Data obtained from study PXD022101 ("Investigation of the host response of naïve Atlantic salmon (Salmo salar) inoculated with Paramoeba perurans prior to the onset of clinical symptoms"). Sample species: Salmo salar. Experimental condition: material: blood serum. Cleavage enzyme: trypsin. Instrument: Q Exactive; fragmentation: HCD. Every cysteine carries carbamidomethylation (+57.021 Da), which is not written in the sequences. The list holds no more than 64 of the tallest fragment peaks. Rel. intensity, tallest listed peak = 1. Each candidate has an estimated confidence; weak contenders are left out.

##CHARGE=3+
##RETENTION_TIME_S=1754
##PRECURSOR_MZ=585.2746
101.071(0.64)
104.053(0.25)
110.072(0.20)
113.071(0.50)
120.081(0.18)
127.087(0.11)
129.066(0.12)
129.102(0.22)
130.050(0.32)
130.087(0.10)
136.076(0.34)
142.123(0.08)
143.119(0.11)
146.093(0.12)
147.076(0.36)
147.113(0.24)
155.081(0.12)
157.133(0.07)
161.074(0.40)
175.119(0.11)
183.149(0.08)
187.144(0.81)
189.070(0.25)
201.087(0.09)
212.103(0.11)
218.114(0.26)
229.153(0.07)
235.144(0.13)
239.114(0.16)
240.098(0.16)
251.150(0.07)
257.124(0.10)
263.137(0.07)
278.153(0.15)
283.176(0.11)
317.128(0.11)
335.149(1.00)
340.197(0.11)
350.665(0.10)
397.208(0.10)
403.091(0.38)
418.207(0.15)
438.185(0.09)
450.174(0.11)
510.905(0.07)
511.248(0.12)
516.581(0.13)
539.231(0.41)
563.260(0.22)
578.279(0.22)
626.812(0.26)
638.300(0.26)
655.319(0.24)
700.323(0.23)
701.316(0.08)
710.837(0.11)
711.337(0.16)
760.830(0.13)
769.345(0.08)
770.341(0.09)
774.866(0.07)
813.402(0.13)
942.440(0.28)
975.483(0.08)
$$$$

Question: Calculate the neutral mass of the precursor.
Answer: It comes to 1752.802 Da, via (m/z − 1.00728) × 3.

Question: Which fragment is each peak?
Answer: y1 +R 175.119, y2 +C 335.149, y3 +D 450.174, y4 +L 563.260, y5 +H 700.323, y5(2+) 350.665, y6 +L 813.402, y7 +E 942.440, y10(2+) +GGV 578.279, y11(2+) +P 626.812, y12(2+) +G 655.319, b2 +GM 189.070, b3 +Q 317.128, y13-17(2+) 710.837, y14-17(2+) 774.866, a2 161.074, internal-GPG 212.103, Imm-Q 101.071, Imm-M 104.053, Imm-H 110.072, y13-17(2+) iso1 711.337

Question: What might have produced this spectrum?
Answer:
1. GMQQGPGGVELHLDCR, probability 99%

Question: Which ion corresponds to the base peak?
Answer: m/z 335.149: y2, the last 2 residues (CR), charge 1+.

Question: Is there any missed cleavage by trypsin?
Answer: Zero missed sites.

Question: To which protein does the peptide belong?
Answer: Thrombospondin-4-B (LOC106568354, A0ABM3CPI8), residues 128 to 143.